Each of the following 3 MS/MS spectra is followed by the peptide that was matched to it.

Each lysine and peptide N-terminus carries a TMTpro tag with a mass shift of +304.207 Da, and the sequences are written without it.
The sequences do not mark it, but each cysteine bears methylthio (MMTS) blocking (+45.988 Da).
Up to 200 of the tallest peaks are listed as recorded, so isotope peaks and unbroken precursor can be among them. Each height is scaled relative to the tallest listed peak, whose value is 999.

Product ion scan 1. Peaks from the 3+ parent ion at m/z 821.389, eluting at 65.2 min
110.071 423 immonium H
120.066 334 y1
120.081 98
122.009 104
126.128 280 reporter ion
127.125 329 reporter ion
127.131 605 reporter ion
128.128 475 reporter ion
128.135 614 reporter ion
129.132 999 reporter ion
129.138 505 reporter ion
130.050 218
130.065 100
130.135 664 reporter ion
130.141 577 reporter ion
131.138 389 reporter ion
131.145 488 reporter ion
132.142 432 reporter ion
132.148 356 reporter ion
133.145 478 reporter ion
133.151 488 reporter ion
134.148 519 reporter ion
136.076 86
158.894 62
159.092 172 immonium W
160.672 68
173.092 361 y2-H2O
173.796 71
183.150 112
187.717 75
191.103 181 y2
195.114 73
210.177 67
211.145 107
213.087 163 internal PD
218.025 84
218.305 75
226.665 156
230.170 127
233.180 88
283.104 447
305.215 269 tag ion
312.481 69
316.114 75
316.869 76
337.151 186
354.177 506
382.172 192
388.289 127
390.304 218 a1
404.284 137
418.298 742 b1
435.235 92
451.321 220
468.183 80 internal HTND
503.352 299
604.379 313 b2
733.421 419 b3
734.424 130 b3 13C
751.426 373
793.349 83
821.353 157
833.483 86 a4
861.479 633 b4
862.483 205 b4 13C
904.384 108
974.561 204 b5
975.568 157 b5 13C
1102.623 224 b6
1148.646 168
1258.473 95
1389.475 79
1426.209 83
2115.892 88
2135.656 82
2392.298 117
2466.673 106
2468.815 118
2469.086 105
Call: IWEQIQPDLHTNDECVAT
P(correct): 0.90
Alternative assignments: nothing close
Chemical formula: C100[13C]7H165N25[15N]2O35S2 | Matched intensity: 69% | Specificity: one end was not made by the enzyme

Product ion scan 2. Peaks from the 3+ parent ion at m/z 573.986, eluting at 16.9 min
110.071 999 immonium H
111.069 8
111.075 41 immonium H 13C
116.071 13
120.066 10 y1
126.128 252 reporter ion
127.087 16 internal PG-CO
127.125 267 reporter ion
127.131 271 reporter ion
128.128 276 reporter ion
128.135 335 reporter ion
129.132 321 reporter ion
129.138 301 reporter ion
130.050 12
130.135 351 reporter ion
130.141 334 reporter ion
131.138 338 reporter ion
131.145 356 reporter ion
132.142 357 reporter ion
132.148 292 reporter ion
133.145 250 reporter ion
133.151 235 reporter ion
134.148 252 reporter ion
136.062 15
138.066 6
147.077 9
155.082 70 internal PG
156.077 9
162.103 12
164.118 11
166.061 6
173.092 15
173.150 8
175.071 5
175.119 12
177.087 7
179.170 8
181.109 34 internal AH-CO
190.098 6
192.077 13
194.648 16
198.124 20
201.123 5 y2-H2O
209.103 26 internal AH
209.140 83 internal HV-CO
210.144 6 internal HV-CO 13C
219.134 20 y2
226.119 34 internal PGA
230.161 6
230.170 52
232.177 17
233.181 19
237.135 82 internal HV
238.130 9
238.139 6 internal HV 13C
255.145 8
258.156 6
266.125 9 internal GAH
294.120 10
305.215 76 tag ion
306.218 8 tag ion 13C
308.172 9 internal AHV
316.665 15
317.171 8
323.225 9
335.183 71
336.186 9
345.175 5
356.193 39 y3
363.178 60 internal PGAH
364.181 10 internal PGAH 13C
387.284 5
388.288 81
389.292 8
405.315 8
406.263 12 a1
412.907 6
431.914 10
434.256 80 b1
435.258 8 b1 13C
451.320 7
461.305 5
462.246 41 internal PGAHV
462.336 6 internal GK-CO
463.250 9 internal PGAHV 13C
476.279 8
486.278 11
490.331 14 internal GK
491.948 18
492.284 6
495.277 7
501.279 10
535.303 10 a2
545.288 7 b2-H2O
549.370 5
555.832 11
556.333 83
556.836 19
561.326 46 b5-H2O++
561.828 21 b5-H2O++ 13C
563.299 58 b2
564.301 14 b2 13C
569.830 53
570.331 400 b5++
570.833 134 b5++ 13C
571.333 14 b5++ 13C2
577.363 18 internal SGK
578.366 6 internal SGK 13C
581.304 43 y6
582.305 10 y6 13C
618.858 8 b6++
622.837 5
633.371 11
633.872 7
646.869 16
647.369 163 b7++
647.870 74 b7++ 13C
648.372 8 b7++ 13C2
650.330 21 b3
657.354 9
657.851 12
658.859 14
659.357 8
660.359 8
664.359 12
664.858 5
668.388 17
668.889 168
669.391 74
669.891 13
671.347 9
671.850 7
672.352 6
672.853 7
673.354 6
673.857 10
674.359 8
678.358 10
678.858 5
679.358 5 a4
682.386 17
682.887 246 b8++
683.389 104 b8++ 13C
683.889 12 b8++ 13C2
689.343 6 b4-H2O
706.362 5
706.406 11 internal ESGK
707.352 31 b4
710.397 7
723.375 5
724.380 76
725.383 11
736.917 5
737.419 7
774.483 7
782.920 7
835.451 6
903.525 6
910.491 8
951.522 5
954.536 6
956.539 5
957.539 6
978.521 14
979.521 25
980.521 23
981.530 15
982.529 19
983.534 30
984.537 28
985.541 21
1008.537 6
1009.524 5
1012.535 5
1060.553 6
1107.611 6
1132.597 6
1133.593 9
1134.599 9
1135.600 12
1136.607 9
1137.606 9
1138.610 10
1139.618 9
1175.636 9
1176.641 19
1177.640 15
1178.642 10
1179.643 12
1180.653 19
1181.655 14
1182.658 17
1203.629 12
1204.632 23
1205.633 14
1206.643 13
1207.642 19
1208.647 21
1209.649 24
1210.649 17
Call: EESGKPGAHVT
P(correct): 0.99
Alternative assignments: nothing close
Chemical formula: C62[13C]14H124N16[15N]4O24 | Matched intensity: 80% | Specificity: one end was not made by the enzyme

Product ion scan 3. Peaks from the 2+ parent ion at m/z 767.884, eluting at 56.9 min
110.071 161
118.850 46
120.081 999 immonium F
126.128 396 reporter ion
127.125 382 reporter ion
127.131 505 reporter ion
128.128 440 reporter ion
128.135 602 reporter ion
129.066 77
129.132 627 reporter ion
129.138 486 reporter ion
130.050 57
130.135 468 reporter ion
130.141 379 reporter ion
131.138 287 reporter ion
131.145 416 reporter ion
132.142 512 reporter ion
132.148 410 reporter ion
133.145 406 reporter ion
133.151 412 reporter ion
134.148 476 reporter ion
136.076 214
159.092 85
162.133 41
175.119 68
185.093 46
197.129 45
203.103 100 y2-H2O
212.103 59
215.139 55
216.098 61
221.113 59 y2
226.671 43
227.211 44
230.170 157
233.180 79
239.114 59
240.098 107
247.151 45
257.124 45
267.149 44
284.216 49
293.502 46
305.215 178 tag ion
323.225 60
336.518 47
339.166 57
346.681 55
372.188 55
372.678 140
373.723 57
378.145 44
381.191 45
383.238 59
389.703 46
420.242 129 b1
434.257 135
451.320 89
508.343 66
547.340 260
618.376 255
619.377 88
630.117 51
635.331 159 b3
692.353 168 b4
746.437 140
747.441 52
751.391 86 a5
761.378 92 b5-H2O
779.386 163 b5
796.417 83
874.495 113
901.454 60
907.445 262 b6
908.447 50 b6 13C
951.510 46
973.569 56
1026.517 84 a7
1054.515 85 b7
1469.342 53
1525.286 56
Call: DTNGSQFFITT
P(correct): 0.99
Alternative assignments: nothing close
Chemical formula: C62[13C]7H104N14[15N]2O23 | Matched intensity: 71% | Specificity: one end was not made by the enzyme

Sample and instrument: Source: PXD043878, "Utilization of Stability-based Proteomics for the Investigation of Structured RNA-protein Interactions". The sample is from Homo sapiens. Sample details: strain: LNCaP; material: nuclear lysate. The protease here was trypsin. The fragmentation method was HCD, and the measurements were made on Orbitrap Exploris 480.